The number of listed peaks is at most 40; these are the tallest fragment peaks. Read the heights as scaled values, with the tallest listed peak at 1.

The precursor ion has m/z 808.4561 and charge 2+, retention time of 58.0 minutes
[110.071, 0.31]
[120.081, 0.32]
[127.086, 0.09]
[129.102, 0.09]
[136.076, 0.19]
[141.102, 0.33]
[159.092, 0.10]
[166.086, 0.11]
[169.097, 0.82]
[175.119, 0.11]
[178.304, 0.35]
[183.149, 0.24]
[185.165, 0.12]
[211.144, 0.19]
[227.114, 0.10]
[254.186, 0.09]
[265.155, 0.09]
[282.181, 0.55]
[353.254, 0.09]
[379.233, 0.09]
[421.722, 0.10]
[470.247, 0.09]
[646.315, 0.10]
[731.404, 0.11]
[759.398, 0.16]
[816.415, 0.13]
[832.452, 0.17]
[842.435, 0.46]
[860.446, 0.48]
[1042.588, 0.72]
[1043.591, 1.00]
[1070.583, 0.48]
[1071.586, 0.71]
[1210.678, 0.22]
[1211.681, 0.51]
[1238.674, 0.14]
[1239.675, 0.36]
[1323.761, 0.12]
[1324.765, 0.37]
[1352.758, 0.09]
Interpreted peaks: 166.086 -> y1, 265.155 -> y2, 646.315 -> b6, 759.398 -> b7, 860.446 -> b8, 1070.583 -> b10, 1238.674 -> b12, 227.114 -> b2-17, 842.435 -> b8-18, 421.722 -> b8-18^2, 470.247 -> b9-18^2, 731.404 -> a7, 832.452 -> a8, 1042.588 -> a10, 1210.678 -> a12, 282.181 -> int LPA, 379.233 -> int PLPA, 120.081 -> immonium F
Possible sequences: {"SRVESSLTPLPALVF": "near certain, 99%"}
PTMs: none
Formula: C74H122N18O22
Theoretical neutral mass: 1614.8981 Da
Explained intensity: 41%
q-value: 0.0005
Measured neutral mass: 1614.898 Da
Termini: one end was not made by the enzyme
Order not fixed by the main ion series: S1-S6, P9-L10, P11-A12

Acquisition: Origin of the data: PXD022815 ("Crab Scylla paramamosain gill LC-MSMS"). The material is from Scylla paramamosain. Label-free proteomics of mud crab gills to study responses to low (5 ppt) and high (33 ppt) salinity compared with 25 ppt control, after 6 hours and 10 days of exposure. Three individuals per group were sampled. The proteins underwent trypsin digestion. Mass spectrometer: Orbitrap Fusion Lumos. Fragmentation method: HCD.